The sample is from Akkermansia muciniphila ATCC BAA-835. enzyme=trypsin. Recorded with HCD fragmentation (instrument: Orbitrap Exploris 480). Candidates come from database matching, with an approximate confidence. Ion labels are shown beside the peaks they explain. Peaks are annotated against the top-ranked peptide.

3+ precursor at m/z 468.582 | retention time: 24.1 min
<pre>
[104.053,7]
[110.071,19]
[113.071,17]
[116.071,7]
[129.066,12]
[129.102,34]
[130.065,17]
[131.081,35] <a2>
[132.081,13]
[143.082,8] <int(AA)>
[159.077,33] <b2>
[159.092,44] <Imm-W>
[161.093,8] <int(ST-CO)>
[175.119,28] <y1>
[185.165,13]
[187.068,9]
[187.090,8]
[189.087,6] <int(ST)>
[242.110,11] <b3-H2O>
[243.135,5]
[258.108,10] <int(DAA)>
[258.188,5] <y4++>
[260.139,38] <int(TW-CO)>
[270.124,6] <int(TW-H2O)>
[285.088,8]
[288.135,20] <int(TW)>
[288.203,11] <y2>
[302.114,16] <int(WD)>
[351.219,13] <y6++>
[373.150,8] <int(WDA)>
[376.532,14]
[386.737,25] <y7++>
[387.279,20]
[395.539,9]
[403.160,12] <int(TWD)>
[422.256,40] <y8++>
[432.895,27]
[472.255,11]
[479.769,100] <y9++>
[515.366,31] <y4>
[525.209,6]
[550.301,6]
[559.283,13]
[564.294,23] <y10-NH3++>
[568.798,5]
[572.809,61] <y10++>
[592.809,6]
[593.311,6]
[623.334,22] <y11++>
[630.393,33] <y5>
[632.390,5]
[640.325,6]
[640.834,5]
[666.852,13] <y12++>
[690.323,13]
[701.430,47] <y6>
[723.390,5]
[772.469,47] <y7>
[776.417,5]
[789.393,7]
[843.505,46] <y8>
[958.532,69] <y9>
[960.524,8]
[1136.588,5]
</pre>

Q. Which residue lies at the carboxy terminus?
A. Arginine, i.e. R.

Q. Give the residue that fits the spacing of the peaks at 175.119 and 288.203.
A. The separation is 113.084, consistent with leucine or isoleucine (L/I) at residue mass 113.084.

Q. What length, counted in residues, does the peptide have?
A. Its length is 13 residues.

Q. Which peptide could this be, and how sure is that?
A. ASTWDAAADKVIR (confidence 0.99)

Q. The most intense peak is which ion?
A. You are looking at y9++ at m/z 479.769, which corresponds to the last 9 residues (DAAADKVIR), charge 2+.

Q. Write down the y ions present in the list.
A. y1, y2, y4, y5, y6, y7, y8, y9, y10, y11 and y12.